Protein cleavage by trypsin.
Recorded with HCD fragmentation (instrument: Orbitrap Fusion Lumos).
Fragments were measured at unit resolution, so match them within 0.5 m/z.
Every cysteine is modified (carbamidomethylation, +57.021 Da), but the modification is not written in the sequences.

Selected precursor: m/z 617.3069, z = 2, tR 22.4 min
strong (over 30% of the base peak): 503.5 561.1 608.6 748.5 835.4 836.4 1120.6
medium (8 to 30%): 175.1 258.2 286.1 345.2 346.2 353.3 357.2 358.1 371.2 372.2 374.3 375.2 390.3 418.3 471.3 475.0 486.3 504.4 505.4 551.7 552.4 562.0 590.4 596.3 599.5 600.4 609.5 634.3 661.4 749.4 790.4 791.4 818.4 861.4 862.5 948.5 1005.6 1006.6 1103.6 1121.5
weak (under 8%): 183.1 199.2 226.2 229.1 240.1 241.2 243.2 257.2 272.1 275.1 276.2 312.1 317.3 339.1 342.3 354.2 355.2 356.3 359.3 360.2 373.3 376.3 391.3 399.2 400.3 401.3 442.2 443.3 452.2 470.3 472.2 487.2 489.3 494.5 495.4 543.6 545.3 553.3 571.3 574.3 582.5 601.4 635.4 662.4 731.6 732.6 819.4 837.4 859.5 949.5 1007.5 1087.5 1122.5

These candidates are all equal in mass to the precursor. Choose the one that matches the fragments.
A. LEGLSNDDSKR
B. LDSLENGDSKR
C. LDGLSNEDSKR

Choice C (LDGLSNEDSKR).

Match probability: 99%
Fragment matches: 561.1 [y10^2]; 835.4 [y7]; 503.5 [y9^2]; 1120.6 [y10]; 608.6 [precursor-H2O^2]; 748.5 [y6]; 836.4 [y7 iso1]; 1121.5 [y10 iso1]; 371.2 [a4]; 1005.6 [y9]; 286.1 [b3]; 390.3 [y3]; 634.3 [y5]; 475.0 [y8^2]; 258.2 [a3]; 749.4 [y6 iso1]; 418.3 [y7^2]; 175.1 [y1]; 505.4 [y4]; 1006.6 [y9 iso1]; 948.5 [y8]; 818.4 [y7-NH3]; 1103.6 [y10-NH3]; 486.3 [b5]; 949.5 [y8 iso1]; 229.1 [b2]; 635.4 [y5 iso1]; 391.3 [y3 iso1]; 399.2 [b4]; 819.4 [y7-NH3 iso1]